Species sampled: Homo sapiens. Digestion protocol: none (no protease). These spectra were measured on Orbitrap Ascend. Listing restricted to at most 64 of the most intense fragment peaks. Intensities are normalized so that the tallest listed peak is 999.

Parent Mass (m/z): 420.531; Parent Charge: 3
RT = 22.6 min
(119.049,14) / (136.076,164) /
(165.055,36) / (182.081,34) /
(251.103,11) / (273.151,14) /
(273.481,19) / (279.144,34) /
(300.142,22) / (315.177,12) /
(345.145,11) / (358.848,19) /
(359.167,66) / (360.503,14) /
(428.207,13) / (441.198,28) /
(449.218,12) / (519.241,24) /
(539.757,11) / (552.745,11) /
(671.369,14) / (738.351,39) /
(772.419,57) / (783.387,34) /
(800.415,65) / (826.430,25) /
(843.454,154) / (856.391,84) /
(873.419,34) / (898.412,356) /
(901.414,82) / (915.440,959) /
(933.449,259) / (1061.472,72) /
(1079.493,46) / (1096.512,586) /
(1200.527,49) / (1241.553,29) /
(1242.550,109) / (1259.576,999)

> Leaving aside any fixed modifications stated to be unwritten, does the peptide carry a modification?
No modification to report.

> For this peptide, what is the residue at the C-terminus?
Tyrosine [Y].

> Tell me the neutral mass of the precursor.
(m/z − 1.00728) × 3 = 1258.571 Da.

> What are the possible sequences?
RSDRREDYY
How sure: 0.99

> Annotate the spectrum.
Imm-Y 136.076; y1 182.081; y2 345.145; b3 359.167; b7-H2O 2+ 449.218; b8 2+ 539.757; b5 671.369; a6 772.419; b6-NH3 783.387; b6 800.415; b7-NH3 898.412; y6 901.414; b7 915.440; b8-NH3 1061.472; precursor 1259.576

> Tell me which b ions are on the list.
b3, b5, b6, b7 and b8.